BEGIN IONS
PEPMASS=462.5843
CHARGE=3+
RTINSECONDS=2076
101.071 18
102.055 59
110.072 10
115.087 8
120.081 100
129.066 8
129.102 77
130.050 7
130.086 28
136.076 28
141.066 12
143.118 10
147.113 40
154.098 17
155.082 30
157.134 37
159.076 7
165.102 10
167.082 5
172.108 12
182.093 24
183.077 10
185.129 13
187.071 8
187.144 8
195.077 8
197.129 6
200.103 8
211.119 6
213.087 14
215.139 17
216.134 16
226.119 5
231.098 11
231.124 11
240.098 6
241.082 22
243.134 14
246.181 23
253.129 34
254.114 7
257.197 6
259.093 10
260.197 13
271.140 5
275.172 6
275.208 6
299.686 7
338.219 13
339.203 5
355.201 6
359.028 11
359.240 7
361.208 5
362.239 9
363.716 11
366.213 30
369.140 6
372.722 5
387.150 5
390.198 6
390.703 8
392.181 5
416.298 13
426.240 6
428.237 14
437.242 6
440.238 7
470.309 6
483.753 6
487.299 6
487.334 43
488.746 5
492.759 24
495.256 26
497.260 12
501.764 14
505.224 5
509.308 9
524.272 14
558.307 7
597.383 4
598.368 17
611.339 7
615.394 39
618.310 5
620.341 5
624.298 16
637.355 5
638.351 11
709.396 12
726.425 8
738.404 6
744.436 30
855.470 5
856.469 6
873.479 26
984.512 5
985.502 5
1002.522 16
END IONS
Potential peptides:
  QAALEEEQARLK	very high, 99%
PTMs: none
Elemental formula: C58H100N18O21
Monoisotopic mass: 1384.7310 Da
Precursor error: +0.0 ppm
Share of listed intensity explained: 59%
Backbone bonds with an ion: 10 of 11
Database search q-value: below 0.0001
From protein: Phosphatidylinositol-binding clathrin assembly protein (Picalm, Q7M6Y3)
Measured neutral mass: 1384.731 Da
Order not shown by the fragments: Q1-A2
Labelled peaks:
101.071 a1
102.055 imm. E
129.102 y1-H2O
130.086 y1-NH3
147.113 y1
157.134 int(AL-CO)
172.108 a2
182.093 b2-H2O
183.077 b2-NH3
185.129 int(AL)
200.103 b2
215.139 int(LE-CO)
231.098 int(EE-CO)
241.082 int(EE-H2O)
243.134 int(LE)
253.129 b3-H2O
254.114 b3-NH3
259.093 int(EE)
260.197 y2
271.140 b3
299.686 y5-NH3^2
363.716 y6-H2O^2
366.213 b4-H2O
369.140 int(EEQ-H2O)
372.722 y6^2
387.150 int(EEQ)
416.298 y3
428.237 y7-H2O^2
437.242 y7^2
470.309 y4-NH3
487.334 y4
492.759 y8-H2O^2
495.256 b5-H2O
501.764 y8^2
558.307 y9^2
598.368 y5-NH3
615.394 y5
620.341 y11-H2O^2
624.298 b6-H2O
726.425 y6-H2O
744.436 y6
855.470 y7-H2O
873.479 y7
984.512 y8-H2O
985.502 y8-NH3
1002.522 y8

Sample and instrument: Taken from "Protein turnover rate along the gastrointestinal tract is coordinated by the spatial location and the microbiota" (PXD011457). Sample organism: Mus musculus. The sample: fraction: SAX fraction pH 11. The peptides come from proteins digested with trypsin. Fragmentation by HCD.